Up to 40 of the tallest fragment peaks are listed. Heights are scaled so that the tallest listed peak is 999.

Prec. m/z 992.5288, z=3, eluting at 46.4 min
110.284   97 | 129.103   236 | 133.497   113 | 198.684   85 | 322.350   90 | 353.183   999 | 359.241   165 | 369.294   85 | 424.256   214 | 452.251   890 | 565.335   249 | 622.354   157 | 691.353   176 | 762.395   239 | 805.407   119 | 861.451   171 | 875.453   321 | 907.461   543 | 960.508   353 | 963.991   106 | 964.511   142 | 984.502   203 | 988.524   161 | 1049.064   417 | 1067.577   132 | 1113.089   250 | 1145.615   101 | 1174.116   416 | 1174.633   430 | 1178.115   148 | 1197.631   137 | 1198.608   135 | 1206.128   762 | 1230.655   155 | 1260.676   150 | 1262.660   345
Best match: [Gln->pyro-Glu]-QLQVLGEQLGIPVFSM[Oxidation]GDRHTPVDIAR - highly likely
Elemental formula: C131H211N37O40S; Calculated mass: 2974.5335 Da; Bonds covered: 9 of 26; Source protein: Signal recognition particle protein (ffh, A0A1M6KU80); Residues the ladder does not order: Q1-Q3, L9-G10, P12-D24, I25-R27
Interpreted peaks: y3 +IAR at 359.241, y16^2 at 907.461, y17^2 +I at 963.991, y19^2 +LG at 1049.064, y20^2 +Q at 1113.089, y22^2 +GE at 1206.128, y23^2 +L at 1262.660, b3 +[Gln->pyro-Glu]-QLQ at 353.183, b4 +V at 452.251, b5 +L at 565.335, b6 +G at 622.354, y16-CH4SO^2 at 875.453, y22-CH4SO^2 at 1174.116, y23-CH4SO^2 at 1230.655, b8-H2O at 861.451, b11-NH3 at 1145.615, a4 at 424.256

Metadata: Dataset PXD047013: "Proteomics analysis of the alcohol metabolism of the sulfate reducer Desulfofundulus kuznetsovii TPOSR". The sample is from Desulfofundulus sp. TPOSR. The study asks which enzymes a newly isolated thermophilic sulfate reducer uses to oxidise methanol, since its methyl transferase operon is incomplete. Cells were grown with sulfate and methanol, ethanol or lactate as electron donor, in medium with or without cobalt and vitamin B12, and whole-cell proteomes were compared by label-free quantification. Conditions of this sample: strain: TPOSR (DSM 110707); genome: GCF_011393055.1; material: cells; treatment: lactate (20 mM) as electron donor; time: mid-exponential phase. Proteins were digested with trypsin. Acquisition details: instrument Orbitrap Exploris 480, fragmentation HCD.